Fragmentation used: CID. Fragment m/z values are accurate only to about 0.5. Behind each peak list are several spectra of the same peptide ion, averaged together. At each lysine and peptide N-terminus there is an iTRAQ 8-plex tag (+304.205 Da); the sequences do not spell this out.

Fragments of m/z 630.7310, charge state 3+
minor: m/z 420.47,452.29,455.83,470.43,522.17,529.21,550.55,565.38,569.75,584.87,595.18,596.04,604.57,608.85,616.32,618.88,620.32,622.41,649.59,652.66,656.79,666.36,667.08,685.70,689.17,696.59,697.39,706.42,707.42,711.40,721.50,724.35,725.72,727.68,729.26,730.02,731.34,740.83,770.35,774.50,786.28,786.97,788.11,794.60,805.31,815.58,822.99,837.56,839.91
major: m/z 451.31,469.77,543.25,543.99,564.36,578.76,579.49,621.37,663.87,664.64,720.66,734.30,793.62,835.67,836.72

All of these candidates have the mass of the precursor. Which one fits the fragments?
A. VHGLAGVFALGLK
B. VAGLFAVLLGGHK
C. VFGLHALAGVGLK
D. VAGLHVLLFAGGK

A: VHGLAGVFALGLK. How many b and y ions does each candidate match? 13 for A, 3 for B, 8 for C and 4 for D.

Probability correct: 99%
Fragment ions:
ion	m/z
b6++	420.47
y1	451.31
y1 13C	452.29
b7++	469.77
b8++	543.25
y2	564.36
y2 13C	565.38
b9++	578.76
y3	621.37
y3 13C	622.41
b11++	663.87
b4	711.40
b12++	720.66